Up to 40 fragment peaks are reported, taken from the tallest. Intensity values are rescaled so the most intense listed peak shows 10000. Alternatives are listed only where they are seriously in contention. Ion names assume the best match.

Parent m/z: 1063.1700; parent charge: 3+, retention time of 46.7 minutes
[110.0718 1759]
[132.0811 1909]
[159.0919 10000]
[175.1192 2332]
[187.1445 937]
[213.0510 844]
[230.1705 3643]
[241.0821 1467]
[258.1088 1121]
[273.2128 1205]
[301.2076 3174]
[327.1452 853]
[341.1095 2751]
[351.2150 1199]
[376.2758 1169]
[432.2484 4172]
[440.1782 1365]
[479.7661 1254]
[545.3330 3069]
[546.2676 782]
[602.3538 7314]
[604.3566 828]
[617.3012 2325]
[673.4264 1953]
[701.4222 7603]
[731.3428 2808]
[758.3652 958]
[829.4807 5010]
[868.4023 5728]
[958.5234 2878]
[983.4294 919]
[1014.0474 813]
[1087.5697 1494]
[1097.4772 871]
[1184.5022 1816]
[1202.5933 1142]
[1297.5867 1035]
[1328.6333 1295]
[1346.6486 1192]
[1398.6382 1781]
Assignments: y1 = 175.1192, y4 = 546.2676, y5 = 617.3012, y6 = 731.3428, y7 = 868.4023, y8 = 983.4294, y9 = 1097.4772, y10 = 1184.5022, y11 = 1297.5867, y12 = 1398.6382, b1 = 301.2076, b2 = 432.2484, b3 = 545.3330, b4 = 602.3538, b5 = 701.4222, b6 = 829.4807, b7 = 958.5234, b8 = 1087.5697, b9 = 1202.5933, b11 = 1346.6486, b11-H2O = 1328.6333, a1 = 273.2128, a5 = 673.4264, QE internal = 258.1088, Imm-H = 110.0718, Imm-W = 159.0919, cleaved tag = 230.1705
Candidate: (+229.16)-AMLGVQEEDGSWSAVTLSNDHNAQNER
Reliability: confident
Modifications: a TMT 6/10/11-plex tag on the N-terminus
Molecular formula: C129[13C]4H208N39[15N]O49S
Theoretical neutral mass: 3186.4839 Da
Intensity explained: 83%
Backbone bonds with an ion: 20 of 26
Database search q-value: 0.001
Source protein: [Pyruvate dehydrogenase [acetyl-transferring]]-phosphatase 1, mitochondrial (Pdp1, Q3UV70)
Protein positions: 294-320
Protein's organism: Mus musculus
Precursor neutral mass: 3186.488 Da
Residues whose order the peaks leave open: G10-S11, W12-V15, Q24-E26

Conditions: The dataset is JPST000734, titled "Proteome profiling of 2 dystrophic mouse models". The sample comes from Mus musculus. Conditions of this sample: strain: C57BL/6 background; material: tibialis anterior muscle; health: mixed: healthy and Duchenne muscular dystrophy models; multiplexed genotypes: wild type, mdx, mdx52 (3 mice each); fraction: IEF fraction 26. The sample was digested using trypsin. Data were collected with HCD fragmentation on Q Exactive.